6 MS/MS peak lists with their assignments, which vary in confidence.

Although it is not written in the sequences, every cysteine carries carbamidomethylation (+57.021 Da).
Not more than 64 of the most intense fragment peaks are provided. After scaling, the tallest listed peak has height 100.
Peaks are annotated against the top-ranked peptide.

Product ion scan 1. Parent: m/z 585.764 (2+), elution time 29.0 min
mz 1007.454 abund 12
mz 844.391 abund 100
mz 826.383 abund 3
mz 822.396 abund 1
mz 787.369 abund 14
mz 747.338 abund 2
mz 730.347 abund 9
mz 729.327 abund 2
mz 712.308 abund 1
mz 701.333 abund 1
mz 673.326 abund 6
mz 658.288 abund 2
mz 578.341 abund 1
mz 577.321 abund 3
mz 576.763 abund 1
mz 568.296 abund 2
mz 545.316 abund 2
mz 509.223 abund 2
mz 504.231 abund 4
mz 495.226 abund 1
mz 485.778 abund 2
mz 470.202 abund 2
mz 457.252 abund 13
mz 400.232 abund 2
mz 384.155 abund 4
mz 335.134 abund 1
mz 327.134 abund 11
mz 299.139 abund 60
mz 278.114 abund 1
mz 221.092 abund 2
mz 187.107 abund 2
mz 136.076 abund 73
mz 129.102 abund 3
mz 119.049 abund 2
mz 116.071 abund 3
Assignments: [(116.071, "y1 +P"), (187.107, "y2 +A"), (400.232, "y4 +GR"), (457.252, "y5 +G"), (673.326, "y7 +SE"), (730.347, "y8 +G"), (787.369, "y9 +G"), (844.391, "y10 +G"), (1007.454, "y11 +Y"), (504.231, "y11^2"), (327.134, "b2 +YY"), (384.155, "b3 +G"), (826.383, "y10-H2O"), (495.226, "y11-H2O^2"), (299.139, "a2"), (221.092, "internal-YG"), (278.114, "internal-YGG"), (335.134, "internal-YGGG"), (136.076, "immonium Y")]
Sequence: YYGGGSEGGRAP (secure)
PTMs: none
Monoisotopic mass: 1169.5102 Da
Protein match: Heterogeneous nuclear ribonucleoprotein L (HNRNPL, P14866)
Measured neutral mass: 1169.513 Da

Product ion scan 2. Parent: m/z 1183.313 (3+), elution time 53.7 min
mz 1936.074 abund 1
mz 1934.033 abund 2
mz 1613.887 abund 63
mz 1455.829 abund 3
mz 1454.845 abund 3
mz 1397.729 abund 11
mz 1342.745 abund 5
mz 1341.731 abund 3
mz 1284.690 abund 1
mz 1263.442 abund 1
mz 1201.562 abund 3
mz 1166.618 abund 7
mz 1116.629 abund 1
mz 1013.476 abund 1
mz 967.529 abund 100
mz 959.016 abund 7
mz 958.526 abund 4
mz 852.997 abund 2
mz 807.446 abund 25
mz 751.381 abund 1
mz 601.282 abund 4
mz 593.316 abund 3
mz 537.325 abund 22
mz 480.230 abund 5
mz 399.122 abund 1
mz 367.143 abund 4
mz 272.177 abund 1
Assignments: [(272.177, "y2 +PR"), (537.325, "y5 +PPA"), (1284.690, "y12"), (1341.731, "y13 +G"), (1454.845, "y14 +L"), (852.997, "y16^2 +HL"), (1934.033, "y18 +DN"), (967.529, "y18^2"), (1116.629, "y30^3"), (1166.618, "y11-NH3"), (958.526, "y18-H2O^2"), (959.016, "y18-NH3^2"), (367.143, "internal-DNH"), (480.230, "internal-DNHL"), (1342.745, "y13 13C")]
Sequence: VTIKVYEGERPLTKDNHLLGTFDLTGIPPAPR (uncertain)
Measured neutral mass: 3546.917 Da

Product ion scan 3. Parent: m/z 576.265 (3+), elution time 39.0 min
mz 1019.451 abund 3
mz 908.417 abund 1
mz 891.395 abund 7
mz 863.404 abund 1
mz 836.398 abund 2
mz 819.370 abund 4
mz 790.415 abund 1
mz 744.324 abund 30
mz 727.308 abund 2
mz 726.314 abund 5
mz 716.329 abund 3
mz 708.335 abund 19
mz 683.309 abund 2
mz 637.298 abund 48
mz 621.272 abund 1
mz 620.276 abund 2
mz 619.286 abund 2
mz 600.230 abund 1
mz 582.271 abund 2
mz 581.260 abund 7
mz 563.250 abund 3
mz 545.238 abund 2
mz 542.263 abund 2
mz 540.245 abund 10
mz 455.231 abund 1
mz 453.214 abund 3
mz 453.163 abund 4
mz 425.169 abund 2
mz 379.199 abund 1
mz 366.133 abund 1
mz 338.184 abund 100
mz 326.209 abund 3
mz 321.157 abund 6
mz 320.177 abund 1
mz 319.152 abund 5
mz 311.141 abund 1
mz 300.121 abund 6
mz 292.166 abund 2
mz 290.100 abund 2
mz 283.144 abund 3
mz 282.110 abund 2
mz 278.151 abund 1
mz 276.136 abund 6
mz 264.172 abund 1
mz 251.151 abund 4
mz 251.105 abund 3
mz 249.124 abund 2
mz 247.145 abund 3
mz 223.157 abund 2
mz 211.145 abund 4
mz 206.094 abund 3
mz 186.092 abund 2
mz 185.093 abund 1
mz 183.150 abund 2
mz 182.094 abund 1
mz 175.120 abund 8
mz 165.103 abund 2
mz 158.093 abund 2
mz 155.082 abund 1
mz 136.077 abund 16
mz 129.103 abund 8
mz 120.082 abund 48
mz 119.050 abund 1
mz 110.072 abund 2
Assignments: [(175.120, "y1 +R"), (338.184, "y2 +Y"), (453.214, "y3 +D"), (540.245, "y4 +S"), (637.298, "y5 +P"), (319.152, "y5^2"), (708.335, "y6 +A"), (836.398, "y7 +Q"), (292.166, "b2 +KY"), (379.199, "b3 +S"), (581.260, "b5 +SD"), (744.324, "b6 +Y"), (891.395, "b7 +F"), (1019.451, "b8 +Q"), (158.093, "y1-NH3"), (321.157, "y2-NH3"), (619.286, "y5-H2O"), (620.276, "y5-NH3"), (819.370, "y7-NH3"), (563.250, "b5-H2O"), (726.314, "b6-H2O"), (264.172, "a2"), (716.329, "a6"), (863.404, "a7"), (185.093, "internal-PS"), (251.105, "internal-YS"), (276.136, "internal-FQ"), (282.110, "internal-PSD-H2O"), (283.144, "internal-YF-CO"), (290.100, "internal-SSD"), (300.121, "internal-PSD"), (311.141, "internal-YF"), (366.133, "internal-SDY"), (453.163, "internal-YSSD"), (120.082, "immonium F"), (136.077, "immonium Y")]
Sequence: KYSSDYFQAPSDYR (secure)
PTMs: none
Monoisotopic mass: 1725.7635 Da
Protein match: Galectin-3-binding protein (LGALS3BP, Q08380)
Measured neutral mass: 1725.773 Da

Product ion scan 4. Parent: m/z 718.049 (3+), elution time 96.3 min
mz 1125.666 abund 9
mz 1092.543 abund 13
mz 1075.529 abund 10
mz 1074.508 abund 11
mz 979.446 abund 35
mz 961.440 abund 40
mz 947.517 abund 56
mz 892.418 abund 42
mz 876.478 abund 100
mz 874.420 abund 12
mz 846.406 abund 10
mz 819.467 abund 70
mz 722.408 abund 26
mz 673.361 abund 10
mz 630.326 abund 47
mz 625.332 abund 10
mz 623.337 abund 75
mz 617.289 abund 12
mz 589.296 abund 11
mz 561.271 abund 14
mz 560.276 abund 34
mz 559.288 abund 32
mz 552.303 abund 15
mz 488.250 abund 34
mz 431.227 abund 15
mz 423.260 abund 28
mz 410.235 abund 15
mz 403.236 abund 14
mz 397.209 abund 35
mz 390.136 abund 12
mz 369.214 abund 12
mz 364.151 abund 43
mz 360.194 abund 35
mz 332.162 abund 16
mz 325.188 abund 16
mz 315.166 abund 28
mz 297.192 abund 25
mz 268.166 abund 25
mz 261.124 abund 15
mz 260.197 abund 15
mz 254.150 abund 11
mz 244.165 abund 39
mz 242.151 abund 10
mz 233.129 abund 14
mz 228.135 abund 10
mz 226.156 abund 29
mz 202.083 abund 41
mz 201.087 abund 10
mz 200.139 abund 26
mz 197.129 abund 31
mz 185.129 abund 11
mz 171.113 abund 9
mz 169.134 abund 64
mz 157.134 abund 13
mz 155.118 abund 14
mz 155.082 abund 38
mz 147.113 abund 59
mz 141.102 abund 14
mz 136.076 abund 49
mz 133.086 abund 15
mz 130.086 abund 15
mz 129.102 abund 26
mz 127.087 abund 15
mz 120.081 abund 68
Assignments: [(147.113, "y1 +K"), (260.197, "y2 +L"), (423.260, "y3 +Y"), (552.303, "y4 +E"), (623.337, "y5 +A"), (722.408, "y6 +V"), (819.467, "y7 +P"), (410.235, "y7^2"), (876.478, "y8 +G"), (947.517, "y9 +A"), (332.162, "b3 +APY"), (431.227, "b4 +V"), (559.288, "b5 +Q"), (630.326, "b6 +A"), (892.418, "b8 +FD"), (979.446, "b9 +S"), (1092.543, "b10 +L"), (129.102, "y1-H2O"), (130.086, "y1-NH3"), (874.420, "b8-H2O"), (961.440, "b9-H2O"), (141.102, "a2"), (403.236, "a4"), (127.087, "internal-GP-CO"), (155.082, "internal-GP"), (157.134, "internal-LA-CO"), (169.134, "internal-PV-CO"), (171.113, "internal-VA"), (185.129, "internal-LA"), (197.129, "internal-PV"), (200.139, "internal-VQ-CO"), (201.087, "internal-AE"), (228.135, "internal-VQ"), (233.129, "internal-PY-CO"), (242.151, "internal-LAG"), (254.150, "internal-GPV"), (261.124, "internal-PY"), (268.166, "internal-PVA"), (325.188, "internal-AGPV"), (360.194, "internal-PYV"), (364.151, "internal-AEY"), (397.209, "internal-PVAE"), (488.250, "internal-PYVQ"), (120.081, "immonium F"), (136.076, "immonium Y")]
Sequence: APYVQAFDSLLAGPVAEYLK (secure)
PTMs: none
Monoisotopic mass: 2151.1252 Da
Protein match: Adenylyl cyclase-associated protein 1 (CAP1, Q01518)
Measured neutral mass: 2151.125 Da

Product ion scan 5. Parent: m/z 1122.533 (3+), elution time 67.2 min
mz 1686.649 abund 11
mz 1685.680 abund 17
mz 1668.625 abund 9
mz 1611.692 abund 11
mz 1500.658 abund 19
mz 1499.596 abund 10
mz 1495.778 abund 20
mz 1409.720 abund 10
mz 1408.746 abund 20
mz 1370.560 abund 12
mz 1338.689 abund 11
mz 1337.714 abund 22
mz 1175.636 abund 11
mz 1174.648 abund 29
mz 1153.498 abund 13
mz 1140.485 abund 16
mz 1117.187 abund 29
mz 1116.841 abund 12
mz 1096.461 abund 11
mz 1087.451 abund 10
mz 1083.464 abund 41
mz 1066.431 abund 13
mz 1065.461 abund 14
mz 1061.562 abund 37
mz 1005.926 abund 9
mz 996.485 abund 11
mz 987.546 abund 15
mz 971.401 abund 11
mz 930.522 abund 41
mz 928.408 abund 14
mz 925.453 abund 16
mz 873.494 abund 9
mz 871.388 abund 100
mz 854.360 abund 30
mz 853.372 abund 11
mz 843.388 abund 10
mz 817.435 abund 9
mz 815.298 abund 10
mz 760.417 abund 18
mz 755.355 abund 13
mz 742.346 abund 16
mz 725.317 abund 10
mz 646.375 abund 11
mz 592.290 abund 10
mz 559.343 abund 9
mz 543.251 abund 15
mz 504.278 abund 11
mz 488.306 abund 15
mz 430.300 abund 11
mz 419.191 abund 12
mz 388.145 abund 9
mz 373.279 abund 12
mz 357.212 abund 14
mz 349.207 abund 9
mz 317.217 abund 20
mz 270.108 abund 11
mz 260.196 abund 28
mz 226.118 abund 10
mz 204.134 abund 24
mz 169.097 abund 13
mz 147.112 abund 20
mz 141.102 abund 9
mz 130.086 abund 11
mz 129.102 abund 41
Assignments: [(204.134, "y2 +KG"), (317.217, "y3 +L"), (430.300, "y4 +L"), (817.435, "y8"), (930.522, "y9 +L"), (987.546, "y10 +G"), (543.251, "b4"), (742.346, "b6 +QA"), (871.388, "b7 +E"), (1083.464, "b9 +PD"), (1140.485, "b10 +G"), (1685.680, "b15"), (725.317, "b6-NH3"), (853.372, "b7-H2O"), (854.360, "b7-NH3"), (1065.461, "b9-H2O"), (1066.431, "b9-NH3"), (843.388, "a7"), (1116.841, "prec-NH3^3"), (270.108, "internal-PDG"), (388.145, "internal-NSAD")]
Sequence: QREEQAEPDGTEEADKSAYLMGLNSADLLKG (probable)
PTMs: none
Monoisotopic mass: 3364.5729 Da
Protein match: Myosin-7 (MYH7, P12883)
Measured neutral mass: 3364.577 Da

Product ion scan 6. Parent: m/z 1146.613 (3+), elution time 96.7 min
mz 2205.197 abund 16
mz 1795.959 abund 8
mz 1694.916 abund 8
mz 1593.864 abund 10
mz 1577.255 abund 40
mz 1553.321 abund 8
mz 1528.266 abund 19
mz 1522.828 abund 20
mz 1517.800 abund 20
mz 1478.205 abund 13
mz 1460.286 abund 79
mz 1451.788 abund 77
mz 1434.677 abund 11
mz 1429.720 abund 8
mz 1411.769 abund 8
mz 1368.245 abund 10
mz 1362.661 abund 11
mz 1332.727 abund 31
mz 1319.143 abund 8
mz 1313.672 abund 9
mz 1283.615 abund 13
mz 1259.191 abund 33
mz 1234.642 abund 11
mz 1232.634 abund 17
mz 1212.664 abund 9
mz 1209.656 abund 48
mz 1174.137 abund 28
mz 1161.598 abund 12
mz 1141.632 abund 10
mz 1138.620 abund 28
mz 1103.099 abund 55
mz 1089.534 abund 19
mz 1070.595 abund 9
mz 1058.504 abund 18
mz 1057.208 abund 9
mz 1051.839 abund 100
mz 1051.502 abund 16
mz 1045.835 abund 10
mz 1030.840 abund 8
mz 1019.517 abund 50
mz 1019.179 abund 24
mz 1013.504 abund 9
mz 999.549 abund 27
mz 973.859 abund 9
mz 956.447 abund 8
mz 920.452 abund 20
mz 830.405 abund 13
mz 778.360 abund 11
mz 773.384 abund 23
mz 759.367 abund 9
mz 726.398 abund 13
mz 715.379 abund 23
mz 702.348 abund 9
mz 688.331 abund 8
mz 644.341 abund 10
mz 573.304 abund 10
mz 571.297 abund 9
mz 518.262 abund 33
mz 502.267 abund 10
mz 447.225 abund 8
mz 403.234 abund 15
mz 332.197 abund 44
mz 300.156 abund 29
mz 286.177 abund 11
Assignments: [(332.197, "b3 +AFL"), (403.234, "b4 +A"), (518.262, "b5 +D"), (702.348, "b7 +PS"), (773.384, "b8 +A"), (920.452, "b9 +F"), (1019.517, "b10 +V"), (1161.598, "b12 +AA"), (1232.634, "b13 +A"), (300.156, "internal-LAD"), (447.225, "internal-FLAD"), (502.267, "internal-PSAFV"), (573.304, "internal-PSAFVA")]
Sequence: AFLADPSAFVAAAPVAAATTAAPAAAAAPAKVEAKEE (probable)
PTMs: none
Monoisotopic mass: 3436.7878 Da
Protein match: Large ribosomal subunit protein uL10 (RPLP0, P05388)
Measured neutral mass: 3436.817 Da

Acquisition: Taxon: Homo sapiens. Fragmented using HCD.